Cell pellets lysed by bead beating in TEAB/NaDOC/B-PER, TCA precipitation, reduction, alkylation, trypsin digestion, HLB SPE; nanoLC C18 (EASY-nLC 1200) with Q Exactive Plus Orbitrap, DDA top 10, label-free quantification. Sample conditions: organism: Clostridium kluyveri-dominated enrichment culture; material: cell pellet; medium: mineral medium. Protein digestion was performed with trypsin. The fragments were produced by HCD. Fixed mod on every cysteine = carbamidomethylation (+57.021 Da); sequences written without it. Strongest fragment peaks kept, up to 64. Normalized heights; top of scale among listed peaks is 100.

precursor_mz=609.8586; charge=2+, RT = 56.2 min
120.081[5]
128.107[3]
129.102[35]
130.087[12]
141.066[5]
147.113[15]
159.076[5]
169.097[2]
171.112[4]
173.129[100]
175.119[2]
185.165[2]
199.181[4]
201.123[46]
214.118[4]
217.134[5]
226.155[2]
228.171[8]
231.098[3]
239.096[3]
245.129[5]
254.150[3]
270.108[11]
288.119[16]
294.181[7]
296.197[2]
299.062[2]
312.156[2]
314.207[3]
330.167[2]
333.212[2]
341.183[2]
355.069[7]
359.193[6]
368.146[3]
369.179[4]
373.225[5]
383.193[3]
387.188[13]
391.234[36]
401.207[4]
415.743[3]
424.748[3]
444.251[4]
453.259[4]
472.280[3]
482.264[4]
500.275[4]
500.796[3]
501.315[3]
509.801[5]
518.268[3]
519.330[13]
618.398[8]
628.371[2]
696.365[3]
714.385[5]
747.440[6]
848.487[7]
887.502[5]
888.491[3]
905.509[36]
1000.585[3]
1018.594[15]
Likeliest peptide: SLIGTEVKPFK
Est. probability: 0.99
PTMs: none
Formula: C57H95N13O16
Calculated mass: 1217.7020 Da
Precursor mass error: +0.6 ppm
Explained intensity: 86%
Bond coverage: 9 of 10
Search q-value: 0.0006
Observed mass: 1217.703 Da
Order taken from the database: S1-L2
Matched peaks:
ion	m/z
y1	147.11
y2	294.18
y3	391.23
y4	519.33
y5	618.40
y6	747.44
y7	848.49
y7 2+	424.75
y8	905.51
y8 2+	453.26
y9	1018.59
y9 2+	509.80
b2	201.12
b3	314.21
b5	472.28
y1-H2O	129.10
y1-NH3	130.09
y3-H2O	373.23
y4-H2O	501.32
y7-H2O 2+	415.74
y8-H2O	887.50
y8-NH3	888.49
y8-H2O 2+	444.25
y9-H2O	1000.59
y9-H2O 2+	500.80
b3-H2O	296.20
a2	173.13
int(GT-H2O)	141.07
int(GT)	159.08
int(IG)	171.11
int(PF-CO)	217.13
int(KP)	226.16
int(VK)	228.17
int(TE)	231.10
int(PF)	245.13
int(GTE-H2O)	270.11
int(GTE)	288.12
int(TEV-H2O)	312.16
int(TEV)	330.17
int(GTEV)	387.19
immonium F	120.08